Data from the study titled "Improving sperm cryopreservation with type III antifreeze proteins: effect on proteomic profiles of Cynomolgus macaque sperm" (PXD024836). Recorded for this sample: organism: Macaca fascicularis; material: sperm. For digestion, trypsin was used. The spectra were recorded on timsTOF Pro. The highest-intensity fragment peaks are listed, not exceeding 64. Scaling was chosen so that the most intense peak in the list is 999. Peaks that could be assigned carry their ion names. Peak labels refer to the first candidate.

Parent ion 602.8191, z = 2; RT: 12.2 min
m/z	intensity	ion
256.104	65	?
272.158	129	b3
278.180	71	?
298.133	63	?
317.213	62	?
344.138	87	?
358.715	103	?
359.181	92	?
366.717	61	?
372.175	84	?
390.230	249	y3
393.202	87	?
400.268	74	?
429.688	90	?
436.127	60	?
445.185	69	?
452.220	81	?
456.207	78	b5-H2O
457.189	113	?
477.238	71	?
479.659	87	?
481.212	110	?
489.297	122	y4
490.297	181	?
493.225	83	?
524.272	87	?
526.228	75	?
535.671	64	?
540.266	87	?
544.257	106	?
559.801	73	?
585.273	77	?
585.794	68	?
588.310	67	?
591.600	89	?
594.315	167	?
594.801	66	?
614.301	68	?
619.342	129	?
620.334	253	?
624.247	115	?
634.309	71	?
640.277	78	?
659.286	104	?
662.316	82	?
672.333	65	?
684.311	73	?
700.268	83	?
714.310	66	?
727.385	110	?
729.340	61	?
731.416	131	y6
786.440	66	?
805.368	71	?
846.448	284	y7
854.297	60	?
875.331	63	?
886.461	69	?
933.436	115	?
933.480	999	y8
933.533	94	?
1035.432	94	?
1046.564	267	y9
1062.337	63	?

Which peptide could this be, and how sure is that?
SAISDIEVDKK
How sure: 99%

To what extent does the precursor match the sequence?
The theoretical value, m/z 602.8246, yields a relative error of -9.2 ppm.

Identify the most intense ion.
mz=933.480; ion=y8; description=the last 8 residues (SDIEVDKK), charge 1+

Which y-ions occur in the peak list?
y3, y4, y6, y7, y8 and y9.